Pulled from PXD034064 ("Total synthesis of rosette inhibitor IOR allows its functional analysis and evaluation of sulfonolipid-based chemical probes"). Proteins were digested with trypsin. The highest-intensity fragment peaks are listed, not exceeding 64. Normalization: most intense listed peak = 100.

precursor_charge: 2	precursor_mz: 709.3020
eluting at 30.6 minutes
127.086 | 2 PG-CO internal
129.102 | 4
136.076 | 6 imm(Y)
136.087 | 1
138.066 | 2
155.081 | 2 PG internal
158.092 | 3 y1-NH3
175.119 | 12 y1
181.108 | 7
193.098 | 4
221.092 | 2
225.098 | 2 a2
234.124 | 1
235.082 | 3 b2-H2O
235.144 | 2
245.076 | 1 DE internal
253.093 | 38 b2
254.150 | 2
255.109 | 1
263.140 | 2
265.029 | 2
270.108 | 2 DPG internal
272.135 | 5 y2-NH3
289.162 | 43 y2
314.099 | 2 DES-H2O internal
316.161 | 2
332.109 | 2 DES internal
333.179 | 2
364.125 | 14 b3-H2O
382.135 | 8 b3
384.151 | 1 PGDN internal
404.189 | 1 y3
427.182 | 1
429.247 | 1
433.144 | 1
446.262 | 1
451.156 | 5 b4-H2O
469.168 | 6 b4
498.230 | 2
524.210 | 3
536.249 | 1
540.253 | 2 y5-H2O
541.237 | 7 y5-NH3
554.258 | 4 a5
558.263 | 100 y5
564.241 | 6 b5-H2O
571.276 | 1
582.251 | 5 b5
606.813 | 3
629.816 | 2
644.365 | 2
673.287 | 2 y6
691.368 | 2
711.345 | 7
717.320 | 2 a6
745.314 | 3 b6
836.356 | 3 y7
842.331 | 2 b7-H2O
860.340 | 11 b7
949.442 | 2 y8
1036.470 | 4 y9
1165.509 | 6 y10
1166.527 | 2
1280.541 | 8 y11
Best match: HDESLYDPGDNR (high, 99%)
Mods: none | Formula: C58H84N18O24 | Precursor mass error: -0.8 ppm | Intensity explained: 83% | Neutral mass: 1416.589 Da